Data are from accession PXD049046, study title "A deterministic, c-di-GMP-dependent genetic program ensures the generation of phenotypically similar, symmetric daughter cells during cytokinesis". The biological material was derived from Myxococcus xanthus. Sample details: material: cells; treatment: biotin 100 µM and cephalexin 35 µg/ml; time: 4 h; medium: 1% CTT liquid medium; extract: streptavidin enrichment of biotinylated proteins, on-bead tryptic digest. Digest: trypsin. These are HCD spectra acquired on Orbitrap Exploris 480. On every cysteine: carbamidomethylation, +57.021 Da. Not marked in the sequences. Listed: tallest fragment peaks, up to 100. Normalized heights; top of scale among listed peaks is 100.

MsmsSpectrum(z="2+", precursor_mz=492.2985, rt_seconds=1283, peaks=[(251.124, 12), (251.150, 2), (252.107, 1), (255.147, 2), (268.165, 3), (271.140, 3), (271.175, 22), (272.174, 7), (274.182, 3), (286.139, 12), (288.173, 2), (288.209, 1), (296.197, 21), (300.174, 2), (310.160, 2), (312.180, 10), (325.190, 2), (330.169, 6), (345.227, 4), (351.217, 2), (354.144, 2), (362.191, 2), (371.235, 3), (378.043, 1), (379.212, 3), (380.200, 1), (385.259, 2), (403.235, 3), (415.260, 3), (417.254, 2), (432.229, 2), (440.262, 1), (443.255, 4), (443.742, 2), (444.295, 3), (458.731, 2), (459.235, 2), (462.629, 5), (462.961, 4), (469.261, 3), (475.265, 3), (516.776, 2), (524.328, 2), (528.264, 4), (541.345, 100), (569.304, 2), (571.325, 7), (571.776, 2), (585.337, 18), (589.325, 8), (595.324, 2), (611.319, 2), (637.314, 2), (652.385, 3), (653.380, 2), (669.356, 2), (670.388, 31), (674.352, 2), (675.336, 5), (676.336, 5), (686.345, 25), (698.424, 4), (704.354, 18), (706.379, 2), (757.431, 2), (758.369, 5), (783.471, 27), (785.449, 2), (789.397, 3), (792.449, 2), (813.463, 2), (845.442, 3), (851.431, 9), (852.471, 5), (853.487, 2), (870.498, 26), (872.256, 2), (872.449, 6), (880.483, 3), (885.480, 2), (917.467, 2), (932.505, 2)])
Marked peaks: 274.182 -> y2 +VR; 345.227 -> y3 +A; 444.295 -> y4 +V; 541.345 -> y5 +P; 271.175 -> y5^2; 670.388 -> y6 +E; 783.471 -> y7 +L; 870.498 -> y8 +S; 443.255 -> b4; 524.328 -> y5-NH3; 652.385 -> y6-H2O; 853.487 -> y8-NH3; 296.197 -> b3-H2O; 268.165 -> internal PVA
Top candidate: LSLEPVAVR
Estimated probability: 99%
Modifications: none | Elemental formula: C44H78N12O13 | Theoretical neutral mass: 982.5811 Da | Explained intensity: 47% | Bonds covered: 7 of 8 | Protein match: Phosphoglycerate kinase (pgk, A0A7Y4IEC7) | Location: 69-77 | Organism: Myxococcus xanthus | Order not fixed by the main ion series: V8-R9